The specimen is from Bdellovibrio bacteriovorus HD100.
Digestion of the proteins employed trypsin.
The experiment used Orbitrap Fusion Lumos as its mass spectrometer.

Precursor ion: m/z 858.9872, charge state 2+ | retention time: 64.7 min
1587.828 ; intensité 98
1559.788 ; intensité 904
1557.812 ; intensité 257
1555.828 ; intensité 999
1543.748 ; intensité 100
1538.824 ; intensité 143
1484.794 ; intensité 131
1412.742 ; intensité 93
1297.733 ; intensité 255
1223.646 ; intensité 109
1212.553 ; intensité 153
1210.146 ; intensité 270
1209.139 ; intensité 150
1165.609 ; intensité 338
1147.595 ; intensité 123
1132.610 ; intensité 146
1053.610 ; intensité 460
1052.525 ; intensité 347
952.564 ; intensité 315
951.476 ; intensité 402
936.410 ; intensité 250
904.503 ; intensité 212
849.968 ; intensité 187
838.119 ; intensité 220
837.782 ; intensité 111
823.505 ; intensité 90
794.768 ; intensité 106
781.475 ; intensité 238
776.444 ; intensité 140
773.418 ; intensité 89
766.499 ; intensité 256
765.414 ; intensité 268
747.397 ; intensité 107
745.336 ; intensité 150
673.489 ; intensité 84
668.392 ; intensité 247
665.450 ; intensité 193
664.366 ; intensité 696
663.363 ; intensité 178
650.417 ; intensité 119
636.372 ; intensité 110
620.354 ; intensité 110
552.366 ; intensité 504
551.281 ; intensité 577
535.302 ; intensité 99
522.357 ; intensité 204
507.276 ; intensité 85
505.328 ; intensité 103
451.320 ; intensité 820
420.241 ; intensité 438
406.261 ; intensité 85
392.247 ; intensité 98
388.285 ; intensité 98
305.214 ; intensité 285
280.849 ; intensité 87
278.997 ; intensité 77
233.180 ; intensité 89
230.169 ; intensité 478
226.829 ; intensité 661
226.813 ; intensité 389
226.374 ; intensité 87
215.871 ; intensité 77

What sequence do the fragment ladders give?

The precursor sits at m/z 858.9872 with charge 2+, so the neutral mass is 1715.960 Da.

y ladder as read from the C-terminus, with water plus a proton (19.018) as the base:
y1 451.320: +432.302 = K(+304.21)
y2 552.366: +101.046 = T
y3 665.450: +113.084 = L/I
y4 766.499: +101.049 = T
y? 952.564: +186.065 = a gap that fits W, or A + D, or E + G (order open)
y? 1053.610: +101.046 = T
y? 1297.733: +244.123 = a gap that fits F + P, or L/I + M (order open)
Between the last y ion and the whole peptide (MH+): 419.23 = D with the terminal +304.21

The b series goes from the N-terminus, and its starting value is a proton (1.007):
b1 420.241: +419.234 = D with the terminal +304.21
b2 551.281: +131.040 = M
b3 664.366: +113.085 = L/I
b4 765.414: +101.048 = T
b? 951.476: +186.062 = a gap that fits W, or A + D, or E + G (order open)
b? 1052.525: +101.049 = T
b? 1165.609: +113.084 = L/I
Subtract the last b ion from the whole peptide (MH+, less water): 533.35 = a gap that fits K(+304.21) + T (order open)

So far the sequence reads [+304.2071]-DMLT<186.062>TLTK[+304.2071], with masses in place of the unread parts. Any L could be I.

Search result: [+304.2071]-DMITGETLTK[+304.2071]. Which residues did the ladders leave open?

- GE: calculated 186.064, observed 186.062
The peptide's calculated mass is 1715.962 Da.

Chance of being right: 99%
Peak assignments:
- tag ion, 305.214
- a1, 392.247
- b1, 420.241
- y1, 451.320
- b2, 551.281
- y2, 552.366
- a3, 636.372
- b3, 664.366
- y3, 665.450
- b4-H2O, 747.397
- b4, 765.414
- y4, 766.499
- b6, 951.476
- y6, 952.564
- b7, 1052.525
- y7, 1053.610
- b8-H2O, 1147.595
- b8, 1165.609
- y9, 1297.733